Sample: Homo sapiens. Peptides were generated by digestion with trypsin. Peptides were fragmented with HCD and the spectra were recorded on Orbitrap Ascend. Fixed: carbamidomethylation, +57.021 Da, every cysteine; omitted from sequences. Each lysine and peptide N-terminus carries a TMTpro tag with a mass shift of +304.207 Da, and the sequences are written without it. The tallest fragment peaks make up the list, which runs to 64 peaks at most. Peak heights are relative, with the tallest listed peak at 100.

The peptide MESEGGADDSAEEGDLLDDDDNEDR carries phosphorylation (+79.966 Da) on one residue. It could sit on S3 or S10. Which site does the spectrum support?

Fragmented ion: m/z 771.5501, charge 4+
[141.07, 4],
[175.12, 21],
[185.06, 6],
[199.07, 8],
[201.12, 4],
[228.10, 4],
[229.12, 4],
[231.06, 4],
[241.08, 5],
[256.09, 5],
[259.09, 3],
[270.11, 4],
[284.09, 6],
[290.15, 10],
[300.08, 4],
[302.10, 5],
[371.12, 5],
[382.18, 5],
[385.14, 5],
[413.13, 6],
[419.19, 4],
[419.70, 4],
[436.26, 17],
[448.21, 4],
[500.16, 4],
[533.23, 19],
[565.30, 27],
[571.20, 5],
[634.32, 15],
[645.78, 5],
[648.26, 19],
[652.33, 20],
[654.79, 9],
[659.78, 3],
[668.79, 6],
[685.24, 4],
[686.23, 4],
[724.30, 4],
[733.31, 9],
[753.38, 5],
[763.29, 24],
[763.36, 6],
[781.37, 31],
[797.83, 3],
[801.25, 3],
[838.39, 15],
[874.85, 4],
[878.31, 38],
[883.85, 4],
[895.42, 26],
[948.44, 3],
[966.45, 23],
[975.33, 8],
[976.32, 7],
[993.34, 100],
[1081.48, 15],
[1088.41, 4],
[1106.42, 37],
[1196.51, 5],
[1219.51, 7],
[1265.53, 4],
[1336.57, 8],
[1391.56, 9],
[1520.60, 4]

S10 is the site: MESEGGADDS(+79.97)AEEGDLLDDDDNEDR. With the modification on S10 there is a fit to b4 at 781.37, b6 at 895.42 and b7 at 966.45; with it on S3 there is not.

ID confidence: 99%
Ion assignments:
175.12,y1
201.12,internal-DL-CO
229.12,internal-DL
231.06,internal-DD
241.08,internal-EE-H2O
259.09,internal-EE
290.15,y2
302.10,internal-ADD
419.19,y3
436.26,b1
533.23,y4
565.30,b2
634.32,b3-H2O
648.26,y5
652.33,b3
753.38,a4
763.29,y6
763.36,b4-H2O
781.37,b4
838.39,b5
878.31,y7
895.42,b6
948.44,b7-H2O
966.45,b7
975.33,y8-H2O
976.32,y8-NH3
993.34,y8
1081.48,b8
1088.41,y9-H2O
1106.42,y9
1196.51,b9
1219.51,y10
1265.53,b10-H3PO4
1336.57,b11-H3PO4
1391.56,y12
1520.60,y13